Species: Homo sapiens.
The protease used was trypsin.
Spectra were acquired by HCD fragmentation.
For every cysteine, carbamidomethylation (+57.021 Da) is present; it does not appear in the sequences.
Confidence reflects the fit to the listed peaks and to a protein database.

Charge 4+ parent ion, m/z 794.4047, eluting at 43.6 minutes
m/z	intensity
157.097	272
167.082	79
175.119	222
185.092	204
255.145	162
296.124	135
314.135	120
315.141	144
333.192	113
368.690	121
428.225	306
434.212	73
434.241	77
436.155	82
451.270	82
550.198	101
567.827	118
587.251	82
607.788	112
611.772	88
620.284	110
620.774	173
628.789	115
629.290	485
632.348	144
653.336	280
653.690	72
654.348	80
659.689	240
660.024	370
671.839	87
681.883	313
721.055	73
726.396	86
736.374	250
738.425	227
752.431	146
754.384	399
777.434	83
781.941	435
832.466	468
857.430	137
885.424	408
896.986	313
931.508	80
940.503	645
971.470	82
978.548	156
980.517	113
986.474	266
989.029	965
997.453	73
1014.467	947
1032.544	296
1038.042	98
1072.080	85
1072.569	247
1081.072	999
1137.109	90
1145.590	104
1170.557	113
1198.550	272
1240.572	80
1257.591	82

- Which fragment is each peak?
  157.097 (internal-VG); 167.082 (internal-PS-H2O); 175.119 (y1); 185.092 (internal-PS); 296.124 (internal-EPS-H2O); 314.135 (internal-EPS); 315.141 (b2); 368.690 (b6-H2O²⁺); 428.225 (b3); 434.212 (b7-H2O²⁺); 567.827 (y10²⁺); 587.251 (internal-PQTME); 632.348 (y11²⁺); 653.336 (b5); 659.689 (y18³⁺); 660.024 (y18³⁺+i); 681.883 (y12²⁺); 721.055 (y20³⁺); 736.374 (b6-H2O); 738.425 (y13²⁺); 754.384 (b6); 781.941 (y14²⁺); 832.466 (y15²⁺); 857.430 (a7); 885.424 (b7); 896.986 (y16²⁺); 940.503 (y17²⁺); 978.548 (y9); 980.517 (y18-NH3²⁺); 986.474 (a8); 989.029 (y18²⁺); 1014.467 (b8); 1032.544 (y19²⁺); 1081.072 (y20²⁺); 1145.590 (y21²⁺); 1170.557 (a10); 1198.550 (b10)

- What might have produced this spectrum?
  (+43.01)-DRLPQTMEPSPSETSLVERPQVGSVVHR
Posterior probability: 0.99

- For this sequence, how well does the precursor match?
  The calculated value is m/z 794.4045, and the resulting error is +0.3 ppm.

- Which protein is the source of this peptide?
  Phosphatidylinositol-3,5-bisphosphate 3-phosphatase MTMR3 (MTMR3, Q13615), residues 874 to 901.

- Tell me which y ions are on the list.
  y1, y9, y10, y11, y12, y13, y14, y15, y16, y17, y18, y19, y20 and y21.

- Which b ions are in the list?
  b2, b3, b5, b6, b7, b8 and b10.